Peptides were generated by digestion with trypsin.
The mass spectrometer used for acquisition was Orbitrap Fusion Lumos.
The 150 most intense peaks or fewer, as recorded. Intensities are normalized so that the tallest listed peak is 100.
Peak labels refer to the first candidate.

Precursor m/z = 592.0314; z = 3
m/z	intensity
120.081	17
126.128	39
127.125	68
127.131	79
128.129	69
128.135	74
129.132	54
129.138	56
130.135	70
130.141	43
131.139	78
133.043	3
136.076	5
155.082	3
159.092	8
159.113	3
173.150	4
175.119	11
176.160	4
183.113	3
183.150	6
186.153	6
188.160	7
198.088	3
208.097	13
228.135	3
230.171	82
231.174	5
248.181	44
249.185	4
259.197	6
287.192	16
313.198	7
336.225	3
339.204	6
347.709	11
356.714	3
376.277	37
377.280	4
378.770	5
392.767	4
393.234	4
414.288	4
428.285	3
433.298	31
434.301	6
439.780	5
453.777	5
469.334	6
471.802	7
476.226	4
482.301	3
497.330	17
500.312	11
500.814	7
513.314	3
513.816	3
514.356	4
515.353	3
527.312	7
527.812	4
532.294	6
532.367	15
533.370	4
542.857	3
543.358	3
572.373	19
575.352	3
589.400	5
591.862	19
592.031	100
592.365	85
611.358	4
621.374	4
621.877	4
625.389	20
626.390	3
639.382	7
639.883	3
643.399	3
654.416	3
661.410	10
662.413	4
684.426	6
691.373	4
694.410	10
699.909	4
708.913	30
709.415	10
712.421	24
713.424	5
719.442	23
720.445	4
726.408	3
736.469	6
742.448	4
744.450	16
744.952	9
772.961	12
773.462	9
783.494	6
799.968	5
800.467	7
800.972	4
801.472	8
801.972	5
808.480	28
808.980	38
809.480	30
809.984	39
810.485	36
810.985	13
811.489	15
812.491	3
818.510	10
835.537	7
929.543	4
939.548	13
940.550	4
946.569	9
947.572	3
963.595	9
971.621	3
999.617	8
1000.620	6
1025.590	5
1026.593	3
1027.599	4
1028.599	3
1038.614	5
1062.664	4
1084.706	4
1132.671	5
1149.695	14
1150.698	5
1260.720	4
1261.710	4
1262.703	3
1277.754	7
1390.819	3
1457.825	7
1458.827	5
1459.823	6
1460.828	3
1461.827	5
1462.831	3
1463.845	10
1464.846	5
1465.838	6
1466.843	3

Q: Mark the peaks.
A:
| m/z | ion |
|---|---|
| 592.031 | precursor+++ |
| 592.365 | precursor+++ isotope |
| 230.171 | cleaved tag |
| 127.131 | reporter ion |
| 131.139 | reporter ion |
| 128.135 | reporter ion |
| 130.135 | reporter ion |
| 128.129 | reporter ion |
| 127.125 | reporter ion |
| 129.138 | reporter ion |
| 129.132 | reporter ion |
| 130.141 | reporter ion |
| 126.128 | reporter ion |
| 376.277 | y_1+ |
| 712.421 | b_5+ |
| 719.442 | y_4-NH3+ |
| 625.389 | b_4+ |
| 572.373 | y_3-NH3+ |
| 120.081 | imm. F |
| 497.330 | b_3+ |
| 744.450 | y_11++ |
| 287.192 | b_1+ |
| 1149.695 | y_8+ |
| 939.548 | b_7+ |
| 694.410 | b_5-H2O+ |
| 818.510 | y_5-NH3+ |
| 963.595 | y_6+ |
| 744.952 | y_11++ isotope |
| 946.569 | y_6-NH3+ |
| 1277.754 | y_9+ |
| 835.537 | y_5+ |
| 639.382 | y_9++ |
| 339.204 | internal PLQ |
| 736.469 | y_4+ |
| 469.334 | a_3+ |
| 259.197 | a_1+ |
| 684.426 | a_5+ |
| 231.174 | cleaved tag isotope |
| 713.424 | b_5+ isotope |
| 1038.614 | b_8+ |
| 1132.671 | y_8-NH3+ |
| 589.400 | y_3+ |
| 1150.698 | y_8+ isotope |
| 1062.664 | y_7+ |
| 377.280 | y_1+ isotope |
| 720.445 | y_4-NH3+ isotope |
| 1260.720 | y_9-NH3+ |
| 699.909 | b_11++ |
| 940.550 | b_7+ isotope |
| 575.352 | y_8++ |
| 947.572 | y_6-NH3+ isotope |
| 482.301 | y_6++ |
| 626.390 | b_4+ isotope |
| 639.883 | y_9++ isotope |
| 515.353 | y_2-NH3+ |

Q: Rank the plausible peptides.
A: (tmt)-GPLQSVQVFGRK(tmt) (near certain, 99%)